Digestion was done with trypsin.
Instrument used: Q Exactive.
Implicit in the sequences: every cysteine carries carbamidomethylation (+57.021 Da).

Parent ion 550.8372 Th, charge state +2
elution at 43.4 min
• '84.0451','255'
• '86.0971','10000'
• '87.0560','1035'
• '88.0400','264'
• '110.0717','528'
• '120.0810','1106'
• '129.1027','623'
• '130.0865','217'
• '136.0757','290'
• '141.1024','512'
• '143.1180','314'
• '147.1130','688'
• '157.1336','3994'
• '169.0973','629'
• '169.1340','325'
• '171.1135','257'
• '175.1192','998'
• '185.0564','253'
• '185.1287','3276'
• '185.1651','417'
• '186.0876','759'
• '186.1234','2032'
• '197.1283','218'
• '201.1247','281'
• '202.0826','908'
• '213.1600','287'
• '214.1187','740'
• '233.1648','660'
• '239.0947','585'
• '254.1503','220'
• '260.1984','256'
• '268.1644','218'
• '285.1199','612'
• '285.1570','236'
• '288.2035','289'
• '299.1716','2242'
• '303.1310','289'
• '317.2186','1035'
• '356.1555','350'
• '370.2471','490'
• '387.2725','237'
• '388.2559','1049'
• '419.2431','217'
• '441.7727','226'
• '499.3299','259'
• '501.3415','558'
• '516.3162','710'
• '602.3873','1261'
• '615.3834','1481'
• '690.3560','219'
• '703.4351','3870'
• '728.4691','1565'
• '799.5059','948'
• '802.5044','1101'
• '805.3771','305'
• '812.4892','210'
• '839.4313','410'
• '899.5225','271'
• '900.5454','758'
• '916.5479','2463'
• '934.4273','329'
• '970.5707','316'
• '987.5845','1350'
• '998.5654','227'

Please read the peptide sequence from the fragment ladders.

Since the precursor at m/z 550.8372 has charge 2+, its neutral mass is 1099.660 Da.

The y series is read from the C-terminus and starts from water plus a proton (19.018):
y1 147.1130: +128.0952 = K
y2 260.1984: +113.0854 = L/I
y3 317.2186: +57.0202 = G
y4 388.2559: +71.0373 = A
y5 501.3415: +113.0856 = L/I
y6 602.3873: +101.0458 = T
y7 703.4351: +101.0478 = T
y8 802.5044: +99.0693 = V
y9 916.5479: +114.0435 = N
y10 987.5845: +71.0366 = A
From the final y ion to the full peptide (MH+): 113.08 = L/I

Take a proton (1.007) as the start and read the b series from the N-terminus:
b2 185.1287: +184.1214 = maybe A + L/I; order not shown
b3 299.1716: +114.0429 = N

Assigned peptide IANVTTLAGLK, theoretical mass 1099.660 Da. The masses do not tell L from I, so that choice is not read from the ladders.

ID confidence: 99%
Ion assignments:
86.0971: imm(L/I)
87.0560: imm(N)
129.1027: y(1)-H2O
130.0865: y(1)-NH3
143.1180: int. GL-CO
147.1130: y(1)
157.1336: a(2)
171.1135: int. GL
185.1287: b(2)
186.0876: int. AN
186.1234: int. NV-CO
201.1247: int. VT
214.1187: int. NV
260.1984: y(2)
285.1570: int. ANV
299.1716: b(3)
317.2186: y(3)
370.2471: y(4)-H2O
388.2559: y(4)
501.3415: y(5)
602.3873: y(6)
703.4351: y(7)
802.5044: y(8)
899.5225: y(9)-NH3
916.5479: y(9)
987.5845: y(10)
Further peaks fit a co-eluting peptide: SNTALVEVLR, 2+, precursor 551.32. Ions: y(1) 175.1192, b(2) 202.0826, y(2) 288.2035, b(3) 303.1310, y(3) 387.2725, y(4) 516.3162, y(5) 615.3834, y(6) 728.4691, y(7) 799.5059